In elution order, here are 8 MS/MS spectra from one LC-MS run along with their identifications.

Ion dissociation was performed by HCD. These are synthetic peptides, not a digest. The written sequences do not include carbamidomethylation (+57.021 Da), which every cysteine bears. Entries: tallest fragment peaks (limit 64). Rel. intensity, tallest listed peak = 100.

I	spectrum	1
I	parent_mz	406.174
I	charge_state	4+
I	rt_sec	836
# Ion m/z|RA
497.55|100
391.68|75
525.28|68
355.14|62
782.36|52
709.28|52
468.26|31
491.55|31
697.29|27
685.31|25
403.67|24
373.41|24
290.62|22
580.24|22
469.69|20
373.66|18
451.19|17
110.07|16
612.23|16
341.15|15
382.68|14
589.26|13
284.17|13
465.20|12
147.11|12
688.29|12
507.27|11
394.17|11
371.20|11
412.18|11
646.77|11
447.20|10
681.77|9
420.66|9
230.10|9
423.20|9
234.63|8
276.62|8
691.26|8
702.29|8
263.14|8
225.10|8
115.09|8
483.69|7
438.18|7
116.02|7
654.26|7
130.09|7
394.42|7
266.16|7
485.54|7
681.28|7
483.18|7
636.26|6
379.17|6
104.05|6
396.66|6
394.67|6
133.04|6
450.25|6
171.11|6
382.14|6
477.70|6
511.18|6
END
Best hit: MPTDHEEPCGPSHK (confidence 0.99)
Order taken from the database: H5-E7
Assigned peaks: 104.05 [imm(M)], 110.07 [imm(H)], 130.09 [y1-NH3], 133.04 [imm(C(cam))], 147.11 [y1], 225.10 [int. SH], 234.63 [y4++], 263.14 [y5++], 266.16 [y2-H2O], 284.17 [y2], 371.20 [y3], 373.41 [y13++++], 373.66 [y13++++ iso1], 379.17 [int. GPSH], 382.14 [int. DHE], 382.68 [y7-H2O++], 391.68 [y7++], 420.66 [b7++], 447.20 [y8-H2O++], 450.25 [y4-H2O], 451.19 [int. PTDH], 465.20 [y12+++], 468.26 [y4], 483.18 [int. TDHE], 497.55 [y13+++], 507.27 [y5-H2O], 511.18 [int. DHEE], 525.28 [y5], 580.24 [int. PTDHE], 589.26 [y10++], 636.26 [int. PCGPSH], 646.77 [y11++], 685.31 [y6], 688.29 [y12-H2O++], 697.29 [y12++], 709.28 [int. PTDHEE], 782.36 [y7]

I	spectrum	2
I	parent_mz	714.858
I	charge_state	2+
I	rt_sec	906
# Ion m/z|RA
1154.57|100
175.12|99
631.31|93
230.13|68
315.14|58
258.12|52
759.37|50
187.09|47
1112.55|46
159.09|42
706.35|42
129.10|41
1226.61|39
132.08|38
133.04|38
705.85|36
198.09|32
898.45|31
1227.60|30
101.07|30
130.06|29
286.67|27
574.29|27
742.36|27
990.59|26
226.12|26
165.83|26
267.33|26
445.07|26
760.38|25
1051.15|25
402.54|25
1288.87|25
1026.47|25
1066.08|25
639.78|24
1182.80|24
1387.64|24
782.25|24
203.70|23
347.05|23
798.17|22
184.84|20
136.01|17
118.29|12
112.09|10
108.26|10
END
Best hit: AWGAQRQGPSSQR (confidence 0.99)
Order taken from the database: A1-W2, A4-R6, P9-Q12
Assigned peaks: 101.07 [imm(Q)], 112.09 [imm(R-NH3)], 159.09 [imm(W)], 175.12 [y1], 230.13 [a2], 258.12 [b2], 315.14 [b3], 574.29 [y5], 631.31 [y6], 705.85 [precursor-H2O++], 706.35 [precursor-NH3++], 759.37 [y7], 898.45 [y8-NH3], 1154.57 [y11-NH3]

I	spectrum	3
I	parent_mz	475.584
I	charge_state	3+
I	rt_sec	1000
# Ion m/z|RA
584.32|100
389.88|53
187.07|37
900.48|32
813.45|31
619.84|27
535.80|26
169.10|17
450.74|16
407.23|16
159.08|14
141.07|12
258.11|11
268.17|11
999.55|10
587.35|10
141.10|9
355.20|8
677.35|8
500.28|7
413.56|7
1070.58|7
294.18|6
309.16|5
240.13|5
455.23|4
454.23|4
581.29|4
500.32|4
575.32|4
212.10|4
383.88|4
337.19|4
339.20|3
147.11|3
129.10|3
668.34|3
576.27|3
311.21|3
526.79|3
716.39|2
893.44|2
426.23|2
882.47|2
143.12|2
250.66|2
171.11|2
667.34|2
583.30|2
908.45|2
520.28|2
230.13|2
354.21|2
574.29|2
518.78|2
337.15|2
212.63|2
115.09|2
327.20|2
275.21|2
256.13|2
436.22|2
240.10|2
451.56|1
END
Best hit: ADAPAVSPESPQKK (confidence 0.99)
Order taken from the database: P11-Q12
Assigned peaks: 129.10 [y1-H2O], 141.10 [int. AP-CO], 143.12 [int. AV-CO], 147.11 [y1], 159.08 [a2], 169.10 [int. AP], 171.11 [int. AV], 187.07 [b2], 240.10 [b3-H2O], 240.13 [int. APA], 250.66 [y4++], 258.11 [b3], 268.17 [int. PAV], 275.21 [y2], 294.18 [y5++], 337.15 [b4-H2O], 339.20 [int. APAV], 354.21 [int. PQK], 355.20 [int. PAVS], 389.88 [y11+++], 407.23 [y7++], 413.56 [y12+++], 450.74 [y8++], 500.28 [y9++], 500.32 [y4], 526.79 [y10-H2O++], 535.80 [y10++], 575.32 [y11-H2O++], 581.29 [int. PAVSPE], 584.32 [y11++], 587.35 [y5], 619.84 [y12++], 667.34 [int. PESPQK], 677.35 [y13++], 716.39 [y6], 813.45 [y7], 882.47 [y8-H2O], 900.48 [y8], 999.55 [y9], 1070.58 [y10]

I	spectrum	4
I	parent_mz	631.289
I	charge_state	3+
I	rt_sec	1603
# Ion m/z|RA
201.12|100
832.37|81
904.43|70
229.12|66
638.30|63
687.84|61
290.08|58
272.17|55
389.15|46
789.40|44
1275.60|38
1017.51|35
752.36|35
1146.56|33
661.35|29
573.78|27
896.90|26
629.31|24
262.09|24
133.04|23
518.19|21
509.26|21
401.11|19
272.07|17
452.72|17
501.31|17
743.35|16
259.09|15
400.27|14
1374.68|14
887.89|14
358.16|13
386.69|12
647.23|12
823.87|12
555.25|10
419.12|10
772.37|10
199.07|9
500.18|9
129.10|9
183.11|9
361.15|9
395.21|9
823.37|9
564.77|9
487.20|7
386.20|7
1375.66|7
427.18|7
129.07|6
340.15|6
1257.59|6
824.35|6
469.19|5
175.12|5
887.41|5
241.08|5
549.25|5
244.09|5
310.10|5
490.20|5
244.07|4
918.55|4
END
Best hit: VECEVEEIDQCTKPR (confidence 0.99)
Order taken from the database: none
Assigned peaks: 133.04 [imm(C(cam))], 175.12 [y1], 201.12 [a2], 229.12 [b2], 241.08 [int. EE-H2O], 244.07 [int. CT-H2O], 244.09 [int. DQ], 259.09 [int. EE], 262.09 [int. CT], 272.07 [int. EC-H2O], 272.17 [y2], 290.08 [int. EC], 340.15 [int. EVE-H2O], 358.16 [int. EVE], 361.15 [a3], 386.20 [y6-H2O++], 386.69 [y6-NH3++], 389.15 [b3], 395.21 [y6++], 400.27 [y3], 401.11 [int. ECE-H2O], 419.12 [int. ECE], 452.72 [y7++], 487.20 [int. EVEE], 490.20 [a4], 500.18 [b4-H2O], 501.31 [y4], 509.26 [y8++], 518.19 [b4], 555.25 [y13+++], 564.77 [y9-H2O++], 573.78 [y9++], 638.30 [y10++], 661.35 [y5], 687.84 [y11++], 743.35 [y12-H2O++], 752.36 [y12++], 772.37 [y6-NH3], 789.40 [y6], 823.37 [y13-H2O++], 823.87 [y13-NH3++], 832.37 [y13++], 887.89 [y14-H2O++], 896.90 [y14++], 904.43 [y7], 1017.51 [y8], 1146.56 [y9], 1257.59 [y10-H2O], 1275.60 [y10], 1374.68 [y11]

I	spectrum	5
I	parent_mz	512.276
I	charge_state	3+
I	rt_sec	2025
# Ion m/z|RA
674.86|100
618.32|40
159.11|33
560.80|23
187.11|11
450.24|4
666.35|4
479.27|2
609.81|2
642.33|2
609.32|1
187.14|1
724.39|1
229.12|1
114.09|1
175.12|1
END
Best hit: SVIDYQTHFRLR (confidence 0.99)
Order taken from the database: Q6-L11
Assigned peaks: 159.11 [a2], 175.12 [y1], 187.11 [b2], 229.12 [int. ID], 450.24 [y10+++], 479.27 [y7++], 560.80 [y8++], 609.32 [y9-H2O++], 609.81 [y9-NH3++], 618.32 [y9++], 666.35 [y10-NH3++], 674.86 [y10++], 724.39 [y11++]

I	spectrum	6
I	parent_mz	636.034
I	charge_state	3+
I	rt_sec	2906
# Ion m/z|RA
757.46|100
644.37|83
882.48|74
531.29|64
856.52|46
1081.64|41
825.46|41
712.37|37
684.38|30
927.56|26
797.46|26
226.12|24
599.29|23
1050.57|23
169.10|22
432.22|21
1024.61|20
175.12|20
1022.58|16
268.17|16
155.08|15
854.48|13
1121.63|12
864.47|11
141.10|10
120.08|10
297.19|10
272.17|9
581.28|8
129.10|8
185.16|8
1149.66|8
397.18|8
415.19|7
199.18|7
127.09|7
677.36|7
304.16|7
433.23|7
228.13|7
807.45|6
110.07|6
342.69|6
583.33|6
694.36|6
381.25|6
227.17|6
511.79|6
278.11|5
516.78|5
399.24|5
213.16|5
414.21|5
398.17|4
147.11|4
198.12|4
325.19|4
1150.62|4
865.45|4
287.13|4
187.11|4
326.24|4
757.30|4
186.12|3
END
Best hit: EQRANLLGPAVLLVQER (confidence 0.99)
Order taken from the database: E1-R3, A4-N5
Assigned peaks: 127.09 [int. GP-CO], 141.10 [int. PA-CO], 155.08 [int. GP], 169.10 [int. PA], 175.12 [y1], 185.16 [int. VL-CO], 199.18 [int. LL-CO], 213.16 [int. VL], 226.12 [int. GPA], 227.17 [int. LL], 228.13 [int. NL], 268.17 [int. LGP], 287.13 [y2-NH3], 304.16 [y2], 325.19 [int. GPAV], 326.24 [int. VLL], 381.25 [int. LLGP], 397.18 [b3-NH3], 414.21 [b3], 415.19 [y3-NH3], 432.22 [y3], 433.23 [b8-NH3++], 516.78 [b10-H2O++], 531.29 [y4], 581.28 [b5-H2O], 599.29 [b5], 644.37 [y5], 684.38 [a6], 694.36 [b6-H2O], 712.37 [b6], 757.46 [y6], 797.46 [a7], 807.45 [b7-H2O], 825.46 [b7], 854.48 [a8], 856.52 [y7], 864.47 [b8-H2O], 865.45 [b8-NH3], 882.48 [b8], 927.56 [y8], 1022.58 [a10], 1024.61 [y9], 1050.57 [b10], 1081.64 [y10]

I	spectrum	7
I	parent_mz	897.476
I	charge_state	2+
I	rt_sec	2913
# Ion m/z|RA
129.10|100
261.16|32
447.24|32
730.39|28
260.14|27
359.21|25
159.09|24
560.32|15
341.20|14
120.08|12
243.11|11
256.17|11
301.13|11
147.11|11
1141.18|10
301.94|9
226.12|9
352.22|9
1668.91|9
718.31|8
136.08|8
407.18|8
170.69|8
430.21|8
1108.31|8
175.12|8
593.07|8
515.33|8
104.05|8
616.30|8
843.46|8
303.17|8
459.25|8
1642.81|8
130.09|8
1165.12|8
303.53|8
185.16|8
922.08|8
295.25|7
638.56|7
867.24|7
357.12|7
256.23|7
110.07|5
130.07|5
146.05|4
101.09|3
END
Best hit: MKVLENQMFIIWNK (confidence 0.99)
Order taken from the database: M1-K2, L4-I10
Assigned peaks: 104.05 [imm(M)], 120.08 [imm(F)], 129.10 [y1-H2O], 130.09 [y1-NH3], 147.11 [y1], 159.09 [imm(W)], 260.14 [b2], 261.16 [y2], 341.20 [b3-H2O], 359.21 [b3], 430.21 [y3-NH3], 447.24 [y3], 560.32 [y4]

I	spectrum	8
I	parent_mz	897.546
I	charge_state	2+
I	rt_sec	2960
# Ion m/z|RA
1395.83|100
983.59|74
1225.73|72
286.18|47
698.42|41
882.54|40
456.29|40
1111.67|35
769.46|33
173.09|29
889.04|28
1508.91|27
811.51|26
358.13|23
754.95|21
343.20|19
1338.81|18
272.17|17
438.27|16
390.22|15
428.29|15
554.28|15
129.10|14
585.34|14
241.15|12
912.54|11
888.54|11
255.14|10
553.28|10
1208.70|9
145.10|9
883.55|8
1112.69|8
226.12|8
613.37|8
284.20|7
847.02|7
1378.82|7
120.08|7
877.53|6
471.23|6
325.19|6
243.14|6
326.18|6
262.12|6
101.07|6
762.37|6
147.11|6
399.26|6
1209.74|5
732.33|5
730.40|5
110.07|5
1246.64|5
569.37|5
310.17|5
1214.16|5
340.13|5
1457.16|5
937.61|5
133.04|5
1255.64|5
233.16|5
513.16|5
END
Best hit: TALLGLNKTLAIELAPR (confidence 0.99)
Order taken from the database: P16-R17
Assigned peaks: 145.10 [a2], 173.09 [b2], 243.14 [int. NK], 255.14 [y2-NH3], 272.17 [y2], 284.20 [int. LLG], 286.18 [b3], 326.18 [y3-NH3], 343.20 [y3], 399.26 [b4], 428.29 [a5], 438.27 [b5-H2O], 456.29 [b5], 569.37 [b6], 585.34 [y5], 613.37 [y11++], 698.42 [y6], 754.95 [y14++], 769.46 [y7], 811.51 [b8], 847.02 [y16++], 882.54 [y8], 888.54 [precursor-H2O++], 889.04 [precursor-NH3++], 912.54 [b9], 983.59 [y9], 1111.67 [y10], 1208.70 [y11-NH3], 1209.74 [b12], 1225.73 [y11], 1338.81 [b13], 1378.82 [y13-NH3], 1395.83 [y13], 1508.91 [y14]